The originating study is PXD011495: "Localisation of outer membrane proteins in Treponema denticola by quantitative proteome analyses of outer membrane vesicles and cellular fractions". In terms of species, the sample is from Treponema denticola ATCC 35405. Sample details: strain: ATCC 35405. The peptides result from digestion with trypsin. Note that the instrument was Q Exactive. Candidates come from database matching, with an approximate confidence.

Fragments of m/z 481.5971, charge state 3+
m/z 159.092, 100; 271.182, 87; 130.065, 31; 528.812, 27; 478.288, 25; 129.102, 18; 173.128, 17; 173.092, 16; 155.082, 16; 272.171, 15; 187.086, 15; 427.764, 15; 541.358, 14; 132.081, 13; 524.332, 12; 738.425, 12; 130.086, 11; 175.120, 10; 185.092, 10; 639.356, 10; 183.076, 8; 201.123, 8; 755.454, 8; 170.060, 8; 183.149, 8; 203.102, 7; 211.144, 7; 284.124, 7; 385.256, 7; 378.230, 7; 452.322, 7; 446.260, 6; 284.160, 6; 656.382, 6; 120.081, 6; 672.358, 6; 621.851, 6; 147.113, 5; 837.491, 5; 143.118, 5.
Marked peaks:
mz,ion
175.120,y1 +R
272.171,y2 +P
541.358,y4 +LR
271.182,y4^2
656.382,y5 +D
755.454,y6 +V
378.230,y6^2
427.764,y7^2 +V
478.288,y8^2 +T
528.812,y9^2 +T
621.851,y10^2 +W
524.332,y4-NH3
639.356,y5-NH3
738.425,y6-NH3
837.491,y7-NH3
183.076,b2-H2O
173.092,a2
173.128,internal-TV-CO
185.092,internal-TT-H2O
201.123,internal-TV
203.102,internal-TT
159.092,immonium W
Peptide: EAWTTVVDLRPR - 0.99
Elemental formula: C64H103N19O19; Calculated monoisotopic mass: 1441.7678 Da; Intensity explained: 70%; Bonds covered: 9 of 11; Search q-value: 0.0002; From protein: Flagellar motor switch protein FliM (fliM, F7IW30); Species: Treponema denticola; Measured neutral mass: 1441.769 Da